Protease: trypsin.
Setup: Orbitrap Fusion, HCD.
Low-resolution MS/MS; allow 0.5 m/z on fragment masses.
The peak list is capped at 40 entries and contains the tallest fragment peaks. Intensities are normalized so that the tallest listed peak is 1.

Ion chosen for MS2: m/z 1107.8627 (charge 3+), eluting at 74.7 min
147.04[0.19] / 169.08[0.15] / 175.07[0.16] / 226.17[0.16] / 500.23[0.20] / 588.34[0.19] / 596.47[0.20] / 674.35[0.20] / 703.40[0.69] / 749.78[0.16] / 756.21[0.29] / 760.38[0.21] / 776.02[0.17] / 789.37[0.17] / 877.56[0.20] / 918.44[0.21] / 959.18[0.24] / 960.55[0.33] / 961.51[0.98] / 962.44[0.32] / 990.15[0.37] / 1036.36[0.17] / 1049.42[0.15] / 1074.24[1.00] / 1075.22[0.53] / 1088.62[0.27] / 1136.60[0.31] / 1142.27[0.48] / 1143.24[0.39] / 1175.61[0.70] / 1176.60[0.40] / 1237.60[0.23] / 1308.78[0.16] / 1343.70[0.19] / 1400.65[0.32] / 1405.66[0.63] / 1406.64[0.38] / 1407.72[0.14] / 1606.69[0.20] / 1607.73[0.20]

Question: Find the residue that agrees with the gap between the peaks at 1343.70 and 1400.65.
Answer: A gap of 56.95 fits glycine (G), residue mass 57.02.

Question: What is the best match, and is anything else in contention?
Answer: ASARNPYSLGASPAGPAFGGSPATSMEDASEVIR, probability 0.99

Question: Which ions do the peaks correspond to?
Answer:
m/z 175.07: y1
m/z 500.23: b5
m/z 588.34: b12(2+)
m/z 674.35: y6
m/z 703.40: y13(2+)
m/z 749.78: b16(2+)
m/z 760.38: b7
m/z 776.02: b17-H2O(2+)
m/z 789.37: y7
m/z 877.56: y17(2+)
m/z 918.44: y8
m/z 959.18: b21(2+)
m/z 960.55: b9
m/z 961.51: y19(2+)
m/z 990.15: y20(2+)
m/z 1049.42: y9
m/z 1074.24: y22(2+)
m/z 1088.62: b11
m/z 1136.60: y10
m/z 1175.61: b12
m/z 1176.60: b12 isotope
m/z 1237.60: y11
m/z 1308.78: y12
m/z 1343.70: b14
m/z 1400.65: b15
m/z 1405.66: y13
m/z 1406.64: y13 isotope
m/z 1606.69: y16
m/z 1607.73: y16 isotope

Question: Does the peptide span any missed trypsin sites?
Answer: The enzyme failed to cut after R4, giving a count of 1.

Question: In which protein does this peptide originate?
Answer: Kinesin-like protein KIF21B (Kif21b, Q9QXL1), residues 510 to 543.

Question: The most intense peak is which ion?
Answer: What appears at m/z 1074.24 is y22(2+), namely the last 22 residues (PAGPAFGGSPATSMEDASEVIR), charge 2+.

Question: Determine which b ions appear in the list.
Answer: b5, b7, b9, b11, b12, b14, b15, b16 and b21.